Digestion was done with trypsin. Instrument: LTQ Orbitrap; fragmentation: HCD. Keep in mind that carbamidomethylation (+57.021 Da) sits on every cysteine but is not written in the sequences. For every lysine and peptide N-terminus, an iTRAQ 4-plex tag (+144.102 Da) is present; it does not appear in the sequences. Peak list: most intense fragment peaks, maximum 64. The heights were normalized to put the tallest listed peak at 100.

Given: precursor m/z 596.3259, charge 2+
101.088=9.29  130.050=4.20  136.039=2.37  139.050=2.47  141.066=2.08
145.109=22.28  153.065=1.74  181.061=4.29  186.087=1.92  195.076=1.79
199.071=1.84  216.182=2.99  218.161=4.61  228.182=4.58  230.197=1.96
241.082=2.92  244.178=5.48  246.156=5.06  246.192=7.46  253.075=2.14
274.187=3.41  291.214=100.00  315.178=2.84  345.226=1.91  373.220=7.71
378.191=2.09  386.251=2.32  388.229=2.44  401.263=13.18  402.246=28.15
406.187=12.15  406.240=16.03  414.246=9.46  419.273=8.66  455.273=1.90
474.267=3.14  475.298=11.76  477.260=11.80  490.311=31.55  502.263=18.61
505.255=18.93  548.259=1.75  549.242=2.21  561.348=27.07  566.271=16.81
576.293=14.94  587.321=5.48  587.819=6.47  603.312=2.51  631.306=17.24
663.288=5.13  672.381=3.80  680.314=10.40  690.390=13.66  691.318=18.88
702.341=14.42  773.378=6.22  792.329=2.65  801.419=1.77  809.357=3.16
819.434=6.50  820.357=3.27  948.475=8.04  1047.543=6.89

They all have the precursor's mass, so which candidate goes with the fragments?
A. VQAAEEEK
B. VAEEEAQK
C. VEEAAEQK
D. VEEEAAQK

VEEEAAQK, listed as D.

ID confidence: almost certain, 99%
Matched peaks: {"145.11": "intact tag", "216.18": "a1", "244.18": "b1", "274.19": "y1-NH3", "291.21": "y1", "345.23": "a2", "373.22": "b2", "401.26": "y2-H2O", "402.25": "y2-NH3", "419.27": "y2", "474.27": "a3", "490.31": "y3", "502.26": "b3", "561.35": "y4", "587.32": "prec-H2O 2+", "587.82": "prec-NH3 2+", "603.31": "a4", "631.31": "b4", "672.38": "y5-H2O", "690.39": "y5", "702.34": "b5", "773.38": "b6", "801.42": "y6-H2O", "819.43": "y6", "948.48": "y7"}